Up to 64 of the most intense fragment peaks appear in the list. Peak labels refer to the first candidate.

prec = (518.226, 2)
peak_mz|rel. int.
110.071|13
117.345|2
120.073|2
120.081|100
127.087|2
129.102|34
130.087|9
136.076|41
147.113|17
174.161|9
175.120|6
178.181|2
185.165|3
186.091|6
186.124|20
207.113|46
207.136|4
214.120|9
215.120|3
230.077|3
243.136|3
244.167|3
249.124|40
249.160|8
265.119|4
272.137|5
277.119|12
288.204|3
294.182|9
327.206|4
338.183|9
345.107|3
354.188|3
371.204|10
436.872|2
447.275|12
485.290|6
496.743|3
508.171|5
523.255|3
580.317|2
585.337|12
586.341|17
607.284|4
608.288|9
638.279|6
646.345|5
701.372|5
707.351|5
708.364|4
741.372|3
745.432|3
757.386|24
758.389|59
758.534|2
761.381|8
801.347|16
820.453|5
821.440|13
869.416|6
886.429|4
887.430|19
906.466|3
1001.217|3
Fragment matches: imm(F) at 120.081, y1-18 at 129.102, y1-17 at 130.087, imm(Y) at 136.076, y1 at 147.113, a2 at 207.113, y2 at 294.182, DND internal at 345.107, YDND internal at 508.171, y4 at 523.255, y5 at 638.279, y6 at 801.347
Putative IDs:
1. SFYDNDFK - 95%
Mods: none | Chemical formula: C48H62N10O16 | Calculated monoisotopic mass: 1034.4345 Da | Explained intensity: 41% | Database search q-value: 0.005 | Measured neutral mass: 1034.437 Da

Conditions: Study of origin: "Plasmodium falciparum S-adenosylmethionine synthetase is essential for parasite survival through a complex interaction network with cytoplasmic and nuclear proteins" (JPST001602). Cleavage enzyme: trypsin. Peptide fragmentation: HCD.